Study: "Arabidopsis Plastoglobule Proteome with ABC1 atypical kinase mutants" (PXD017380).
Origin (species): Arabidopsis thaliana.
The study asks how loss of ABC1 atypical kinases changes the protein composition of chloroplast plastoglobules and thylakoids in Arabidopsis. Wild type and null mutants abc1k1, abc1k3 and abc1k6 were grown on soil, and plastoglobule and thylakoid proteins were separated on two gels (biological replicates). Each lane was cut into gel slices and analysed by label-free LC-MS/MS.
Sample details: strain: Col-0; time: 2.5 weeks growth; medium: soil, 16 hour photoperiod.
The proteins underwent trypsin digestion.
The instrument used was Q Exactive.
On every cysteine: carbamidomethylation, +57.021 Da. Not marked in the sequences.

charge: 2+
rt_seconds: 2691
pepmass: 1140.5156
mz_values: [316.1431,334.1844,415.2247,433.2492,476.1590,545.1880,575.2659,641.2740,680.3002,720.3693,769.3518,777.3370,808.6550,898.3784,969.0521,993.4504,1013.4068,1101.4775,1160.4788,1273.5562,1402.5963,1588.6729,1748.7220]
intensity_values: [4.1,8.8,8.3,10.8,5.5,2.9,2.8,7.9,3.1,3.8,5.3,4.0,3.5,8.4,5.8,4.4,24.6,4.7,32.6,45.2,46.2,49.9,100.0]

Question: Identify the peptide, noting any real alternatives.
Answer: VVSFVCWELFDEQSDEYK
Match probability: 0.99
Other contenders: none

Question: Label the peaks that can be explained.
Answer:
m/z 641.2740: y5
m/z 898.3784: y7
m/z 1013.4068: y8
m/z 1160.4788: y9
m/z 1273.5562: y10
m/z 1402.5963: y11
m/z 1588.6729: y12
m/z 1748.7220: y13
m/z 433.2492: b4
m/z 476.1590: CWE internal

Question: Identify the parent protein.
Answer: Transketolase-1, chloroplastic (TKL-1, Q8RWV0), residues 658 to 675 (shared; other genes: 1).

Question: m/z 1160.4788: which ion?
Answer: The signal at m/z 1160.4788 is annotated y9: the last 9 residues (FDEQSDEYK), charge 1+.